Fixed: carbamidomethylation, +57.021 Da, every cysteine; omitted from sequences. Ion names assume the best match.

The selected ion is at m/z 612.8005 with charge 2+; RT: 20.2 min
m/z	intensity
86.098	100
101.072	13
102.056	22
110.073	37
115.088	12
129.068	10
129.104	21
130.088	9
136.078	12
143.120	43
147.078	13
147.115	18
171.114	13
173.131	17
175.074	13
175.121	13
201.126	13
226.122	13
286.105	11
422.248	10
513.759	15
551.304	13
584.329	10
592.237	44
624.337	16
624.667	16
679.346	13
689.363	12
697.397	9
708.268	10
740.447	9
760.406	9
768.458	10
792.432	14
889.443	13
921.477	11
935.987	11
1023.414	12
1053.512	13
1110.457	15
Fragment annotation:
* 147.115 = y1 +K
* 422.248 = y3 +FQ
* 679.346 = y5 +EQ
* 792.432 = y6 +L
* 921.477 = y7 +E
* 175.074 = b2 +SS
* 129.104 = y1-H2O
* 130.088 = y1-NH3
* 286.105 = b3-H2O
* 147.078 = a2
* 86.098 = imm L/I
* 101.072 = imm Q
* 102.056 = imm E
ID: SSEELEQFQK (firm)
Mods: none
Molecular formula: C52H81N13O21
Theoretical neutral mass: 1223.5670 Da
Bonds covered: 6 of 9
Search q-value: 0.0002
Source protein: Isoleucine--tRNA ligase, cytoplasmic (IARS1, P41252)
Location: 920-929
Species: Homo sapiens
Neutral mass: 1223.586 Da
Cleavage: one end was not made by the enzyme

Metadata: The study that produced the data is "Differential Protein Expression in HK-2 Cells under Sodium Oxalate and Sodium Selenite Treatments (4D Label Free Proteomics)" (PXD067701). The sample is from Homo sapiens. Sample details: strain: HK-2; material: cells; treatment: sodium oxalate. enzyme=trypsin. Data were collected with HCD fragmentation on Q Exactive.